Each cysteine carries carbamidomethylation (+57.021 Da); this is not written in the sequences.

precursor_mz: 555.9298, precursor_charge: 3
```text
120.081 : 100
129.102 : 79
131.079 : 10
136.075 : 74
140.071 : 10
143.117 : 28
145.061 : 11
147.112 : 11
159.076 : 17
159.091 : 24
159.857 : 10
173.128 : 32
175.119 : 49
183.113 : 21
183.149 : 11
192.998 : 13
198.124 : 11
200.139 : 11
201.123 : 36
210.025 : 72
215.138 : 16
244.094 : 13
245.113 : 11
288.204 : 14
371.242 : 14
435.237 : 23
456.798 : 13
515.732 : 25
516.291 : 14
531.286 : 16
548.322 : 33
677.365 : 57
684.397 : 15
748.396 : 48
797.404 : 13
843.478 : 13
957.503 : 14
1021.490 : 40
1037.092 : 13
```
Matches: {"GSDSANLDSAAEIM(ox)IR": "secure, 99%"}
Modifications: oxidation on M14
Calculated mass: 1664.7676 Da
Error: +0.0 ppm
Share of listed intensity explained: 29%
Residues the ladder does not order: G1-S2, D3-L7, D8-A10
Fragment annotation: 145.061 is b2; 175.119 is y1; 288.204 is y2; 371.242 is y3-64; 435.237 is y3; 548.322 is y4; 677.365 is y5; 748.396 is y6; 957.503 is y9-64; 1021.490 is y9

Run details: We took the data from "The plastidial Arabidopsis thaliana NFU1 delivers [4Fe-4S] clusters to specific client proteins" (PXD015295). The sample comes from Arabidopsis thaliana. The digestion used trypsin. Spectrometer: Q Exactive. Note that fragments of known charge are reported as if singly charged.